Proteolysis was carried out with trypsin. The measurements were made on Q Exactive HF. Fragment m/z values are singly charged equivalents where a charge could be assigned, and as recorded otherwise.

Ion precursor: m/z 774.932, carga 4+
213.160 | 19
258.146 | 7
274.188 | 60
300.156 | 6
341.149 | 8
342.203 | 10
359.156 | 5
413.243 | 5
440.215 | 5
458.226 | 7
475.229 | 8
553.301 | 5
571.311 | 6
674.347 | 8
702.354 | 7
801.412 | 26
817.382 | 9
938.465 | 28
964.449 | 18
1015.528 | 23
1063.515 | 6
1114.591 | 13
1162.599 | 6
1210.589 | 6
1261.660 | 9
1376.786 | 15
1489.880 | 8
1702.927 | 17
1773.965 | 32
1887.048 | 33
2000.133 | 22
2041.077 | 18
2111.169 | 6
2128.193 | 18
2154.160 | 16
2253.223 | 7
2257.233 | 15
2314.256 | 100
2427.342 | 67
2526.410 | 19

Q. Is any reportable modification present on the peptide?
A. Nope.

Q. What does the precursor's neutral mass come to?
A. 3095.699 Da = 4 × (m/z − 1.00728).

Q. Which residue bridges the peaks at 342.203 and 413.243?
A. The residue mass of alanine (A) is 71.037, which matches the gap of 71.040.

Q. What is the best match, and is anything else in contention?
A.
1) LVEASAVLGEQLLAGLRPLLDHPEVSDVR, near certain

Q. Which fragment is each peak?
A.
2314.256,y21
2427.342,y22
274.188,y2
1887.048,y17
1773.965,y16
938.465,y8
801.412,y7
2000.133,y18
213.160,b2
2526.410,y23
2128.193,y19
1702.927,y15
2257.233,y20
1376.786,b14-H2O
342.203,b3
1261.660,y11-H2O
258.146,SAV internal
571.311,b6
2111.169,y19-NH3
300.156,VEA internal
553.301,b6-H2O
413.243,b4
359.156,EASA internal

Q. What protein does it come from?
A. L-Lysine-8-amino-7-oxononanoate aminotransferase (bioK, A0ABY3ZE00), residues 352 to 380.